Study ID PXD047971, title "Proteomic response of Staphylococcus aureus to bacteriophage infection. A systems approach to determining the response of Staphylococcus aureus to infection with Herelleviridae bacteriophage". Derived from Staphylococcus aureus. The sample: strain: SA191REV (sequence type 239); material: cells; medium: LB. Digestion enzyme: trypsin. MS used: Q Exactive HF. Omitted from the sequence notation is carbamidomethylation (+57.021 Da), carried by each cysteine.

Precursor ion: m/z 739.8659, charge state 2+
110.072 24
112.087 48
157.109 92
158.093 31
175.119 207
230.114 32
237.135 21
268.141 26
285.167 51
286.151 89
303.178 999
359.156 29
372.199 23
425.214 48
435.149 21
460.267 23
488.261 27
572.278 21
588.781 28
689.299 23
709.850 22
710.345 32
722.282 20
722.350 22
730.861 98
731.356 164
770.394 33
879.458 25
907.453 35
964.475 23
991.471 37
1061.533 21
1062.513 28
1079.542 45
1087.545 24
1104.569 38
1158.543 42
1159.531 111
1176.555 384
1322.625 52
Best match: RPYAPGQHGPN[+0.9840]QR [0.99]
Matched intensity: 87% | Cleavages seen: 9 of 12 | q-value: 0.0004 | From protein: Small ribosomal subunit protein uS4 (rpsD, P66562) | Protein's organism: Staphylococcus aureus
Fragment assignments: y1 = 175.119, y2 = 303.178, y5 = 572.278, y9 = 991.471, y10 = 1062.513, y12 = 1322.625, b4 = 488.261, b7 = 770.394, b8 = 907.453, b9 = 964.475, b10 = 1061.533, b11 = 1176.555, b11++ = 588.781, y1-H2O = 157.109, y1-NH3 = 158.093, y2-H2O = 285.167, y2-NH3 = 286.151, b2-NH3 = 237.135, b11-H2O = 1158.543, b11-NH3 = 1159.531, a4 = 460.267, a8 = 879.458, p-H2O++ = 730.861, p-NH3++ = 731.356, imm(H) = 110.072, imm(R-NH3) = 112.087